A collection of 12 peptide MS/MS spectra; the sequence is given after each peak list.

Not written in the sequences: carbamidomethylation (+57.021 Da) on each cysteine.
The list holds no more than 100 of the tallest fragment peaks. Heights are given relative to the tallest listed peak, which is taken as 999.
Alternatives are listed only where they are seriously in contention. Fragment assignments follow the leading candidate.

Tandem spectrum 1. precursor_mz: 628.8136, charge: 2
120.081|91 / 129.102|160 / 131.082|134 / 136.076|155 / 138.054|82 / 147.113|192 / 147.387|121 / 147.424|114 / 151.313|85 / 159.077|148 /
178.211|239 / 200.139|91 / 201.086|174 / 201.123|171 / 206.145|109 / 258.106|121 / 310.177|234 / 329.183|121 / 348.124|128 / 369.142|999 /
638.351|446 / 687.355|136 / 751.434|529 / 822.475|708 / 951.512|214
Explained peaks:
147.113  y1 +K
310.177  y2 +Y
638.351  y5 +TNI
751.434  y6 +L
822.475  y7 +A
951.512  y8 +E
159.077  b2 +SA
129.102  y1-H2O
131.082  a2
201.086  internal EA
329.183  internal LTN
348.124  internal AM[Oxidation]E
136.076  Y immonium
Assignment: SAM[Oxidation]EALTNIYK, probability 99%
Calculated mass: 1255.6118 Da
Measured neutral mass: 1255.613 Da

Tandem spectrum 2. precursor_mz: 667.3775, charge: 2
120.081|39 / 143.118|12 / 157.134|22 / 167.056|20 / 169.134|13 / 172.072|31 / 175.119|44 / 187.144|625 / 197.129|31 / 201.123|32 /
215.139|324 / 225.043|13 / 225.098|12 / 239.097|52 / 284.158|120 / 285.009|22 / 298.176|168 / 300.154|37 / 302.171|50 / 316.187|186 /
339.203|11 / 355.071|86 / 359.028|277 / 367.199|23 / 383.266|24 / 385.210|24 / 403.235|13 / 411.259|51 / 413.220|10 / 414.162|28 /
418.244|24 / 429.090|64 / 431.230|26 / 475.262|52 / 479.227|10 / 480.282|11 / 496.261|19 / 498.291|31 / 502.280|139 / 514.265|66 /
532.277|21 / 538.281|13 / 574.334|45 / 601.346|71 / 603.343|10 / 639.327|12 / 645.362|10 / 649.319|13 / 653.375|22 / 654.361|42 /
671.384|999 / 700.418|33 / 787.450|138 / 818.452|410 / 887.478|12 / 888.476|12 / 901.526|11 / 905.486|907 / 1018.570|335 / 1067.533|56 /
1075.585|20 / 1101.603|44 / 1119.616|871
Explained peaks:
175.119  y1 +R
418.244  y4 +SGV
475.262  y5 +G
574.334  y6 +V
671.384  y7 +P
818.452  y8 +F
905.486  y9 +S
1018.570  y10 +L
1119.616  y11 +T
215.139  b2 +TI
316.187  b3 +T
653.375  y7-H2O
654.361  y7-NH3
887.478  y9-H2O
1101.603  y11-H2O
197.129  b2-H2O
298.176  b3-H2O
411.259  b4-H2O
498.291  b5-H2O
645.362  b6-H2O
187.144  a2
201.123  internal LS
302.171  internal TLS
431.230  internal SFPV
120.081  F immonium
888.476  y9-H2O M+1
Assignment: TITLSFPVGSGVR, probability 99%
Calculated mass: 1332.7402 Da
Measured neutral mass: 1332.740 Da

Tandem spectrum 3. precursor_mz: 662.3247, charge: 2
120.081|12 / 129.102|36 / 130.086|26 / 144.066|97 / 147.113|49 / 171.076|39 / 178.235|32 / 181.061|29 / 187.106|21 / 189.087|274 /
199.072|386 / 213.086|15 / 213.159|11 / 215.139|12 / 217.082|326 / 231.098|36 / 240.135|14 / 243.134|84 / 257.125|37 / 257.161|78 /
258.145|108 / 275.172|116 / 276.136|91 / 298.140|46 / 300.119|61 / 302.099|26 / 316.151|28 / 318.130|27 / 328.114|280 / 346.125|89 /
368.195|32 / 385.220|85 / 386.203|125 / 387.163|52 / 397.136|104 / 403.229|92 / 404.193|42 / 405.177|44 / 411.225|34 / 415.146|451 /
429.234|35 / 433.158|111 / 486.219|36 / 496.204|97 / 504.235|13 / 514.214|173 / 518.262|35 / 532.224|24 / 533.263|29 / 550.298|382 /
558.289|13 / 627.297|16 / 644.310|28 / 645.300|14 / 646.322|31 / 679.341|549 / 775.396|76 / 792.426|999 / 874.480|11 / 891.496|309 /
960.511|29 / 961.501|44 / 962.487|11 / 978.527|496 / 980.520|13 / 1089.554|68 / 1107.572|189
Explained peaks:
147.113  y1 +K
275.172  y2 +Q
403.229  y3 +Q
550.298  y4 +F
679.341  y5 +E
792.426  y6 +I
891.496  y7 +V
978.527  y8 +S
1107.572  y9 +E
217.082  b2 +DT
346.125  b3 +E
433.158  b4 +S
532.224  b5 +V
129.102  y1-H2O
130.086  y1-NH3
257.161  y2-H2O
258.145  y2-NH3
385.220  y3-H2O
386.203  y3-NH3
775.396  y6-NH3
960.511  y8-H2O
961.501  y8-NH3
1089.554  y9-H2O
199.072  b2-H2O
328.114  b3-H2O
415.146  b4-H2O
514.214  b5-H2O
627.297  b6-H2O
189.087  a2
318.130  a3
187.106  internal SV
213.086  internal TE-H2O
213.159  internal VI
215.139  internal IE-CO
231.098  internal TE
243.134  internal IE
257.125  internal QQ
276.136  internal FQ
298.140  internal ESV-H2O
316.151  internal ESV
404.193  internal FQQ
405.177  internal EFQ
429.234  internal ESVI
518.262  internal IEFQ
120.081  F immonium
Assignment: DTESVIEFQQK, probability 99%
Calculated mass: 1322.6354 Da
Measured neutral mass: 1322.635 Da

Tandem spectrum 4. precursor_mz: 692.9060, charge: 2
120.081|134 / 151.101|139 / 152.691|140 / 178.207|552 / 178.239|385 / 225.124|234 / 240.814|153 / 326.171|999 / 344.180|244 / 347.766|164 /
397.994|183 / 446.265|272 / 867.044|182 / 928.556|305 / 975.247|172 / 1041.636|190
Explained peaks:
446.265  y4
928.556  y8
1041.636  y9 +I
344.180  b3 +[Acetyl]-SLT
225.124  b2-H2O
326.171  b3-H2O
Assignment: [Acetyl]-SLTIQQIILDAK, probability 90%
Calculated mass: 1383.7973 Da
Measured neutral mass: 1383.797 Da

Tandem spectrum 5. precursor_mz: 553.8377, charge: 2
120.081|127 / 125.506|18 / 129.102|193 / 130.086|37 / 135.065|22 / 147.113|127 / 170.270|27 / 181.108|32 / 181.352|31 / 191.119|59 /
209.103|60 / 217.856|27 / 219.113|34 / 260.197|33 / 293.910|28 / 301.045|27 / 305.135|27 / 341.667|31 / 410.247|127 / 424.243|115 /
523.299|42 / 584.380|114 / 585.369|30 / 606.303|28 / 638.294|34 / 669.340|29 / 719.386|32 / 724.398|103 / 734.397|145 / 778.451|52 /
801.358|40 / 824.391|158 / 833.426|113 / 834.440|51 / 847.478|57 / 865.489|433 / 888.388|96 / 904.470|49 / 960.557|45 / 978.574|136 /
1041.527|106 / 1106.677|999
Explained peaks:
147.113  y1 +K
260.197  y2 +I
584.380  y5 +PNI
778.451  y7 +GH
865.489  y8 +S
978.574  y9 +L
523.299  b5
734.397  b7 +PN
847.478  b8 +I
424.243  b8^2
960.557  b9 +I
129.102  y1-H2O
130.086  y1-NH3
Assignment: KLSGHPNIIK, probability 99%
Calculated mass: 1105.6608 Da
Measured neutral mass: 1105.661 Da

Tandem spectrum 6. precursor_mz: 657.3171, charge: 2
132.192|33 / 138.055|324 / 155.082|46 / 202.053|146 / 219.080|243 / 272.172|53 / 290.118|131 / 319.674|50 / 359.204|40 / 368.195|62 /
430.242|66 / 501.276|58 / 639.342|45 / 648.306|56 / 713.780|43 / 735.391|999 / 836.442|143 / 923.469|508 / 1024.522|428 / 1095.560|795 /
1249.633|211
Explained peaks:
272.172  y2 +PR
359.204  y3 +S
430.242  y4 +A
501.276  y5 +A
319.674  y6^2 +H
735.391  y7 +P
368.195  y7^2
836.442  y8 +T
923.469  y9 +S
1024.522  y10 +T
1095.560  y11 +A
219.080  b2 +AM[Oxidation]
290.118  b3 +A
155.082  b2-CH4SO
648.306  precursor-H2O^2
Assignment: AM[Oxidation]ATSTPHAASPR, probability 99%
Calculated mass: 1312.6194 Da
Measured neutral mass: 1312.620 Da

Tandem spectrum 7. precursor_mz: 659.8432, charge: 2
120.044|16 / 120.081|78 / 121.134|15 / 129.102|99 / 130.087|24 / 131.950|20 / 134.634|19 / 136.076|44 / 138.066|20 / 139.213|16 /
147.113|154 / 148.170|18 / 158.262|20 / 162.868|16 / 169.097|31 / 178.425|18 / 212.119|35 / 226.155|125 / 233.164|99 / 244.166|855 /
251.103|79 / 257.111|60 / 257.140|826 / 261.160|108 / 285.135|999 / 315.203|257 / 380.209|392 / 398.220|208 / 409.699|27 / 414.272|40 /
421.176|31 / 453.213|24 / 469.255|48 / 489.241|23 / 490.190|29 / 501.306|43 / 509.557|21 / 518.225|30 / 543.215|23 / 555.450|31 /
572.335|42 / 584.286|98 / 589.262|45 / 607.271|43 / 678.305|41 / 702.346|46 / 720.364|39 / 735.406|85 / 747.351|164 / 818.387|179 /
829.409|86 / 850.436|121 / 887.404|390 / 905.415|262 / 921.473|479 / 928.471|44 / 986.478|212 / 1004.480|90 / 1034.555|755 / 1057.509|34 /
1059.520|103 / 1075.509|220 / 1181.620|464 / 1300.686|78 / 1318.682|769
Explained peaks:
147.113  y1 +K
244.166  y2 +P
315.203  y3 +A
414.272  y4 +V
501.306  y5 +S
572.335  y6 +A
735.406  y7 +Y
850.436  y8 +D
921.473  y9 +A
1034.555  y10 +I
1181.620  y11 +F
285.135  b2 +HF
398.220  b3 +I
469.255  b4 +A
584.286  b5 +D
747.351  b6 +Y
818.387  b7 +A
409.699  b7^2
905.415  b8 +S
453.213  b8^2
1004.480  b9 +V
1075.509  b10 +A
129.102  y1-H2O
130.087  y1-NH3
226.155  y2-H2O
380.209  b3-H2O
887.404  b8-H2O
986.478  b9-H2O
1057.509  b10-H2O
257.140  a2
1318.682  precursor
169.097  internal AP
233.164  internal FI-CO
261.160  internal FI
421.176  internal ADYA
120.081  F immonium
136.076  Y immonium
Assignment: HFIADYASVAPK, probability 99%
Calculated mass: 1317.6717 Da
Measured neutral mass: 1317.672 Da

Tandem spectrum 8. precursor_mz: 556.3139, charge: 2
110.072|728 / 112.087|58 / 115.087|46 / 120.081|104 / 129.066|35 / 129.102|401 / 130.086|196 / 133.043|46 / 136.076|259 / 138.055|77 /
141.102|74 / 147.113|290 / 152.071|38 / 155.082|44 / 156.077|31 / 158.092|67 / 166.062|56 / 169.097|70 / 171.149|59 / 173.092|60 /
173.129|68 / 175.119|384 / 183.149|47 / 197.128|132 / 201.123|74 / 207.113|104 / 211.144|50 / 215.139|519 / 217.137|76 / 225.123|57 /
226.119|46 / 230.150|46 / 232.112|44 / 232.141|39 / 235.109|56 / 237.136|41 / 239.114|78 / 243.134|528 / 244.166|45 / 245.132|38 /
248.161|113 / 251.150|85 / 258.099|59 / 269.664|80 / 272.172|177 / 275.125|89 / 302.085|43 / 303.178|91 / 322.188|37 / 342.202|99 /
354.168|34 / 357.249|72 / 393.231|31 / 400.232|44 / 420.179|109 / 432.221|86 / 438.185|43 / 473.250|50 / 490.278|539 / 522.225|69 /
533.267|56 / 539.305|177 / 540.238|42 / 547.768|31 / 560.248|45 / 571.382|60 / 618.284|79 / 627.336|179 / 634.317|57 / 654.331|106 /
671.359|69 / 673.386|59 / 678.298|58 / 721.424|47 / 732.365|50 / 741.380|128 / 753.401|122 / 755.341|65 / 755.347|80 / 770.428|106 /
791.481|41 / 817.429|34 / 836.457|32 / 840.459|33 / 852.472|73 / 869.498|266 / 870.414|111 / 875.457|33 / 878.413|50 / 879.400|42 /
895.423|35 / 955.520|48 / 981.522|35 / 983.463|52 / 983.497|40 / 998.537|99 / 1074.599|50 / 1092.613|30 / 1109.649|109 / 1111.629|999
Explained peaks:
175.119  y1 +R
272.172  y2 +P
671.359  y5 +DQR
770.428  y6 +V
869.498  y7 +V
998.537  y8 +E
243.134  b2 +LE
342.202  b3 +V
840.459  b7
158.092  y1-NH3
539.305  y4-NH3
654.331  y5-NH3
753.401  y6-NH3
852.472  y7-NH3
225.123  b2-H2O
215.139  a2
1111.629  precursor
112.087  R-NH3 immonium
Assignment: LEVVDQRPR, probability 99%
Calculated mass: 1110.6146 Da
Measured neutral mass: 1110.613 Da

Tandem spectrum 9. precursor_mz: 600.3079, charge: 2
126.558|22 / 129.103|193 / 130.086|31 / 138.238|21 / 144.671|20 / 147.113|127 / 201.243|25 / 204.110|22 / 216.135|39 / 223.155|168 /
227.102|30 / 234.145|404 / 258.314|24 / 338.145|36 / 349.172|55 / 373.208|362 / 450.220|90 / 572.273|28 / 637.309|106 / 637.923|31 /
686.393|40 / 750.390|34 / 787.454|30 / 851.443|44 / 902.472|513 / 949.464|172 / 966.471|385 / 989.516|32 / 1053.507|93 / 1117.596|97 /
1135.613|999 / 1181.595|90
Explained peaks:
147.113  y1 +K
234.145  y2 +S
349.172  y3 +D
450.220  y4 +T
637.309  b5
750.390  b6 +I
851.443  b7 +T
966.471  b8 +D
1053.507  b9 +S
129.103  y1-H2O
130.086  y1-NH3
216.135  y2-H2O
902.472  b8-CH4SO
Assignment: RFSM[Oxidation]VITDSK, probability 99%
Calculated mass: 1198.6016 Da
Measured neutral mass: 1198.601 Da

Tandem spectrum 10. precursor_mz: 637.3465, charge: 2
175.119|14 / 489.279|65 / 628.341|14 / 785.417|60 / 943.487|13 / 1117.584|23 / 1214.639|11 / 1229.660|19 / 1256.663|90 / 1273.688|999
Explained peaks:
175.119  y1 +R
489.279  y5
1117.584  y11
785.417  b7
943.487  b9 +GT
628.341  precursor-H2O^2
1273.688  precursor
Assignment: RGELTIDGTVGR, probability 90%
Calculated mass: 1272.6786 Da
Measured neutral mass: 1272.678 Da

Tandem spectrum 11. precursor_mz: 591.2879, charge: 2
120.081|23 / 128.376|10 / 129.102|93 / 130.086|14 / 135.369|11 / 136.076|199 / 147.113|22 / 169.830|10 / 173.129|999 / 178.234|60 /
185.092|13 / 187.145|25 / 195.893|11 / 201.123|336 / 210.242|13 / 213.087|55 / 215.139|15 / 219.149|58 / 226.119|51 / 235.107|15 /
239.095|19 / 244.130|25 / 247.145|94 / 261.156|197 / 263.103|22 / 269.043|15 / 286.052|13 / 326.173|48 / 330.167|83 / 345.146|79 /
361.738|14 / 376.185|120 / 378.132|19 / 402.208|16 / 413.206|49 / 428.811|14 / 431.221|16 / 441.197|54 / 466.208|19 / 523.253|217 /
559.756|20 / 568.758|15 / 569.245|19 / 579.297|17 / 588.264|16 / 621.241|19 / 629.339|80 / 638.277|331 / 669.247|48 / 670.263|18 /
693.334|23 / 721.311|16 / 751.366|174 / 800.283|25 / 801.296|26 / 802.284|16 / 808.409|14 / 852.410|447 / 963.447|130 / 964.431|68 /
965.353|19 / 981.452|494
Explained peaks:
147.113  y1 +K
261.156  y2 +N
376.185  y3 +D
523.253  y4 +F
638.277  y5 +D
751.366  y6 +I
852.410  y7 +T
981.452  y8 +E
201.123  b2 +SL
330.167  b3 +E
431.221  b4 +T
129.102  y1-H2O
130.086  y1-NH3
244.130  y2-NH3
963.447  y8-H2O
964.431  y8-NH3
413.206  b4-H2O
173.129  a2
187.145  internal TI-CO
215.139  internal TI
235.107  internal DF-CO
263.103  internal DF
378.132  internal DFD
120.081  F immonium
Assignment: SLETIDFDNK, probability 99%
Calculated mass: 1180.5612 Da
Measured neutral mass: 1180.561 Da

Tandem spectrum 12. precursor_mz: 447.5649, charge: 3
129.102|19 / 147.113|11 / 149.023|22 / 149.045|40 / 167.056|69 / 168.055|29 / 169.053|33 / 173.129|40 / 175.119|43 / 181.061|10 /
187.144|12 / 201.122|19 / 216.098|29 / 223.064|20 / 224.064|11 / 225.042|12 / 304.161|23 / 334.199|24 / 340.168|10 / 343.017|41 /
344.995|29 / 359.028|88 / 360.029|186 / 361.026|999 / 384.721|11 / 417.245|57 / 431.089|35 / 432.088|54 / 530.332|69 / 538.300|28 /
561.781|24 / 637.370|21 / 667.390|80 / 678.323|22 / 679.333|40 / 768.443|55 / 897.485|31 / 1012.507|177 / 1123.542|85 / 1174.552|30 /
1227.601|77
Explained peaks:
175.119  y1 +R
304.161  y2 +E
417.245  y3 +L
530.332  y4 +L
667.390  y5 +H
334.199  y5^2
768.443  y6 +T
384.721  y6^2
897.485  y7 +E
1012.507  y8 +D
1227.601  y10 +SQ
201.122  b2 +LS
1123.542  y9-NH3
561.781  y9-H2O^2
173.129  a2
Assignment: LSQDETHLLER, probability 99%
Calculated mass: 1339.6732 Da
Measured neutral mass: 1339.673 Da

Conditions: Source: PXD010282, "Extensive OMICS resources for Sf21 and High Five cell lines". Organisms in this study: Spodoptera frugiperda and Trichoplusia ni. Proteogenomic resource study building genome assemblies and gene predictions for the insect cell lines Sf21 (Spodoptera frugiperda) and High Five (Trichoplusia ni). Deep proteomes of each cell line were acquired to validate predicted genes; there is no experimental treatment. Digested with trypsin. The software merged each recognised isotope cluster into one peak at charge 1.